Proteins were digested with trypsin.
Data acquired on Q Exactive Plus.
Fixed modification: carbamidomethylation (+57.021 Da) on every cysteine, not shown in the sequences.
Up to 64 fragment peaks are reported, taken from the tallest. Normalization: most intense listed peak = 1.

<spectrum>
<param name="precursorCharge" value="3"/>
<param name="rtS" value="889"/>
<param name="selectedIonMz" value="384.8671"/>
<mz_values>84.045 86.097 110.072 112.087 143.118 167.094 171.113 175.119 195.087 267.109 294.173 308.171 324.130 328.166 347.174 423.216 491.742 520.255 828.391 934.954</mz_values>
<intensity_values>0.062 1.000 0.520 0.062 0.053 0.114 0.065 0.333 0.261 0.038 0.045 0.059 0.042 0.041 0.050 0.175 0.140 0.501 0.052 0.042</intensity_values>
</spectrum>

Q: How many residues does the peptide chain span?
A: Length: 9 residues.

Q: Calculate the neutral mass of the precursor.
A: The m/z less the proton mass (1.00728), all multiplied by 3, is 1151.579 Da.

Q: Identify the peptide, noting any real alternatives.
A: LGHEEQQRR, 0.99

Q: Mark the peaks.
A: 86.097: imm L/I, 110.072: imm H, 520.255: y8 2+, 175.119: y1, 195.087: internal GH, 423.216: y6 2+, 491.742: y7 2+, 167.094: internal GH-CO, 171.113: b2, 84.045: imm E-H2O, 112.087: imm R-NH3, 308.171: b3, 143.118: a2, 828.391: y6-NH3, 347.174: y8 3+, 294.173: y4 2+, 324.130: internal GHE, 328.166: y7 3+, 267.109: internal HE